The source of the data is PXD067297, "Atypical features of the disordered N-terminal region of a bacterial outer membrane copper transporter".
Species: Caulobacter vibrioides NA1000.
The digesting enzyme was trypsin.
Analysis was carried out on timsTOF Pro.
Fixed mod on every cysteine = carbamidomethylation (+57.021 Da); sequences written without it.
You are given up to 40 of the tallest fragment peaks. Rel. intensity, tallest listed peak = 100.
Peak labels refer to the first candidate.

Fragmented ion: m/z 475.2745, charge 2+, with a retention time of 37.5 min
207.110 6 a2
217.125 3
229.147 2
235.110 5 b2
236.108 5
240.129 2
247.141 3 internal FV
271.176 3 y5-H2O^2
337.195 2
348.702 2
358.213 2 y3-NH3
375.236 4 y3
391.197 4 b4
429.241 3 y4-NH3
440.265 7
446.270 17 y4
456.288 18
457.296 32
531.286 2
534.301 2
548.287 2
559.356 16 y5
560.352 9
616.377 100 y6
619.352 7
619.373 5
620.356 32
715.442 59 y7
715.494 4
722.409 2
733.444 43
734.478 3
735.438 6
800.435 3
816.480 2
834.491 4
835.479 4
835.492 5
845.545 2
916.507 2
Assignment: SFVGLALSR
P(correct): 99%
Next best: -
Explained intensity: 51%
From protein: TonB-dependent receptor (CCNA_00214, A0A0H3C421)
Protein positions: 448-456
Peptide ends: one end was not made by the enzyme
Stretches of unproven order: S1-F2, L7-R9